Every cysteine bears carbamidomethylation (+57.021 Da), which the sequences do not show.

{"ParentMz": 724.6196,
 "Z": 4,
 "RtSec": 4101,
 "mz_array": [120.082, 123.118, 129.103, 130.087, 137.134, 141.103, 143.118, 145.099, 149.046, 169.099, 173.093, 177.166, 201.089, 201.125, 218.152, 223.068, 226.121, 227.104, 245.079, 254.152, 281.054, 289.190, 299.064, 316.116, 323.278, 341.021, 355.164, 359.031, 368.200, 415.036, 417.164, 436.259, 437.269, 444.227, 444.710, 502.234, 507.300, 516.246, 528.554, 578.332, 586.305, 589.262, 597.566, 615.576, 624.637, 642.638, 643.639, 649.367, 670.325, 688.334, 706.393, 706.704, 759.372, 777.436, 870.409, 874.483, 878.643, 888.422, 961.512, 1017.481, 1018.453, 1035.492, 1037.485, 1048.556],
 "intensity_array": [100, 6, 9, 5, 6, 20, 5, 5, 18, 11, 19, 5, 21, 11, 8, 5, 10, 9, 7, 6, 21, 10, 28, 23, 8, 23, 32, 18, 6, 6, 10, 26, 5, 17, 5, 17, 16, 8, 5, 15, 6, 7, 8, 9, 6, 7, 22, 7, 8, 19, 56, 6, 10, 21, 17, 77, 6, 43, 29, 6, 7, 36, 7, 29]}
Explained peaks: 120.082 is Imm-F, 129.103 is y1-H2O+, 130.087 is y1-NH3+, 141.103 is int(PA-CO), 145.099 is y3++, 169.099 is int(PA), 173.093 is int(TA), 201.089 is int(AE), 201.125 is y2-NH3+, 218.152 is y2+, 226.121 is int(PAG), 227.104 is b2+, 245.079 is int(ED), 254.152 is y5++, 289.190 is y3+, 316.116 is int(AED), 355.164 is b3+, 417.164 is int(TAED), 436.259 is y4+, 502.234 is b4+, 507.300 is y5+, 578.332 is y6+, 589.262 is b5+, 649.367 is y7+, 670.325 is b6-H2O+, 688.334 is b6+, 706.393 is y8+, 759.372 is b7+, 777.436 is y9+, 870.409 is b8-H2O+, 874.483 is y10+, 888.422 is b8+, 961.512 is y11+, 1017.481 is b9-H2O+, 1018.453 is b9-NH3+, 1035.492 is b9+, 1048.556 is y12+
Suggested sequence: PEQFSVAEFLAVTAEDLSSPAGAAAFAAK
Assignment confidence: 0.99
Also possible: none in contention
Formula: C131H199N31O43 | Monoisotopic mass: 2894.4338 Da | Mass error: +5.3 ppm | Explained intensity: 74% | From protein: Arf-GAP with SH3 domain, ANK repeat and PH domain-containing protein 3 (ASAP3, Q8TDY4) | Species: Homo sapiens | Precursor neutral mass: 2894.449 Da | Order not fixed by the main ion series: P1-E2, L10-L17, A28-K29

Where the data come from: The sample comes from Homo sapiens. Protein digestion was performed with trypsin. Fragmentation was done with HCD.